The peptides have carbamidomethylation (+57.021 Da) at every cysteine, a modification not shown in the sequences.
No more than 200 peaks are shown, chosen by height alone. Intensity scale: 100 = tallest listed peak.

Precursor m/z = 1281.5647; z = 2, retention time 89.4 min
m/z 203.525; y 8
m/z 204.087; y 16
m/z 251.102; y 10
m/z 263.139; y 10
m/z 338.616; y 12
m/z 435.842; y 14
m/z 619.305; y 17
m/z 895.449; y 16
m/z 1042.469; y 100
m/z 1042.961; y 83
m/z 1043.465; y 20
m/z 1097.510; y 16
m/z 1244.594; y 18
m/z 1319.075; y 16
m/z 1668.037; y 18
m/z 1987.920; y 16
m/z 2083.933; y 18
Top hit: SYNNPPCEENLFSDYISEVER, probability 0.90
Calculated mass: 2561.1016 Da; Matched intensity: 48%; Bonds covered: 6 of 20; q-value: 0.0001
Interpreted peaks: 251.102 b2, 619.305 y5, 895.449 y7, 1042.469 y17(2+), 1097.510 y9, 1244.594 y10, 2083.933 y17

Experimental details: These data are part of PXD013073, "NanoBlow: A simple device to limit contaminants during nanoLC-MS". The origin of the sample is Mus musculus. Enzymatic digestion was performed using trypsin. Instrument: Q Exactive, HCD.